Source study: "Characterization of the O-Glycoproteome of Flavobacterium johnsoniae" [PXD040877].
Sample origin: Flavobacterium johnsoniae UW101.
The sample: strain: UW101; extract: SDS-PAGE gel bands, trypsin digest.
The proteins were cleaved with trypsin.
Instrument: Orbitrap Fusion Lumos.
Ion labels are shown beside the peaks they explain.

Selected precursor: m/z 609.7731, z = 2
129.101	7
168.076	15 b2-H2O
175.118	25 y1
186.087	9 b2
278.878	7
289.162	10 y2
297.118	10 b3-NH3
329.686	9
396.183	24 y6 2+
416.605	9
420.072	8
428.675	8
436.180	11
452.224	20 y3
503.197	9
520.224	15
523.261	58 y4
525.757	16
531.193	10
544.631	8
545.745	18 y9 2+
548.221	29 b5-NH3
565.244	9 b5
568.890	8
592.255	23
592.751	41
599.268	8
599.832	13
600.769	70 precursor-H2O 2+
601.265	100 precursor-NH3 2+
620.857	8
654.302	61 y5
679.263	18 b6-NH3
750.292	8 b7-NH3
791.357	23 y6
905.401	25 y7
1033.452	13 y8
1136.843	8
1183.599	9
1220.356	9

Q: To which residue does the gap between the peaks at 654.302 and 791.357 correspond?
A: The difference is 137.055, which corresponds to histidine (H), residue mass 137.059.

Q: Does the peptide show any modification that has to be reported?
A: No, nothing to report.

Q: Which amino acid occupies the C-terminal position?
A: The residue is arginine (R).

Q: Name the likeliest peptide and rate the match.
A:
#1 QGQNHMAYNR	0.99

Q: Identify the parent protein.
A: 4Fe-4S ferredoxin, iron-sulfur binding domain protein (Fjoh_1635, A5FJF2), residues 869 to 878.

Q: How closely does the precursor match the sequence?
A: Calc. m/z 609.7753, error -3.6 ppm.

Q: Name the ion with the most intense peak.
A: The peak at m/z 601.265 belongs to precursor-NH3 2+, i.e. the whole peptide after loss of ammonia.